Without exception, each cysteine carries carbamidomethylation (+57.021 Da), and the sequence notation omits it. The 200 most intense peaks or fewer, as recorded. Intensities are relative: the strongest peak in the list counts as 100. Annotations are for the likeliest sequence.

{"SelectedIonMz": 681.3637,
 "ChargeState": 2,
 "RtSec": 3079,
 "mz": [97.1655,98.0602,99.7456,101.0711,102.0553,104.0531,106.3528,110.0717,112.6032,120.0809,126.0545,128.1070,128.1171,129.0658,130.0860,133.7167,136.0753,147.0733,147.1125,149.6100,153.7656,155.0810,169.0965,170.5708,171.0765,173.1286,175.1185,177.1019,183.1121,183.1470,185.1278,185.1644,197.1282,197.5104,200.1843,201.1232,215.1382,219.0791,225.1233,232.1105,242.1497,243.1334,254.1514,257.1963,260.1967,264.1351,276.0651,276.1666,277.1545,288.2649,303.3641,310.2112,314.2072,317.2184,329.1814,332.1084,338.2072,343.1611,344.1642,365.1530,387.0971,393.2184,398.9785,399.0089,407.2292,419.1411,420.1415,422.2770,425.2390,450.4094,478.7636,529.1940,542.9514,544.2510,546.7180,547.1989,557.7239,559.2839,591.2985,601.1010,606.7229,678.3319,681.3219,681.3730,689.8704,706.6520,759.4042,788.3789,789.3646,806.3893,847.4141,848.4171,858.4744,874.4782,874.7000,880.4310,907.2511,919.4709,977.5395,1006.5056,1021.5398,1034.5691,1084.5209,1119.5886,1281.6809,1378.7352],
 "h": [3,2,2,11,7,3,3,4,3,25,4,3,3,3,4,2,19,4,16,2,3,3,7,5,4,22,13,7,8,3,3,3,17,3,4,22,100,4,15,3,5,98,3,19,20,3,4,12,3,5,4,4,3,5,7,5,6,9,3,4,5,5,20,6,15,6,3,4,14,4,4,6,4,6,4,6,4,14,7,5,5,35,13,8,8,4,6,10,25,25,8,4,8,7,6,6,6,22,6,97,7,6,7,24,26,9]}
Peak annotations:
y1+	147.1125
y2+	260.1967
y5+	591.2985
y6+	678.3319
y7+	806.3893
y8+	919.4709
y9+	1006.5056
y10+	1119.5886
b2+	243.1334
y1-NH3+	130.0860
y7-H2O+	788.3789
y7-NH3+	789.3646
b2-H2O+	225.1233
b3-H2O+	338.2072
b4-H2O+	425.2390
b10-H2O+	1084.5209
a1+	102.0553
a2+	215.1382
IS-CO internal	173.1286
IS-H2O internal	183.1121
IS internal	201.1232
IQ internal	242.1497
LIS internal	314.2072
SIQ internal	329.1814
TDD internal	332.1084
STDD internal	419.1411
immonium Q	101.0711
STDD internal iso1	420.1415
Putative IDs:
1. ELISIQSTDDLK (99%)
Modified residues: none
Theoretical neutral mass: 1360.7086 Da
Explained intensity: 55%
Bonds covered: 8 of 11
Neutral mass: 1360.713 Da

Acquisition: Species of origin: Schistosoma mansoni. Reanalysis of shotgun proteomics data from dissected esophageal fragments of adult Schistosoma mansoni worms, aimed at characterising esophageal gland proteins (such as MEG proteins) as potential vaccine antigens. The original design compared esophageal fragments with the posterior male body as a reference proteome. The sample: material: esophageal fragment of adult worm; time: adult, 45 days after mouse infection. The digestion used trypsin. Instrument | Q Exactive HF.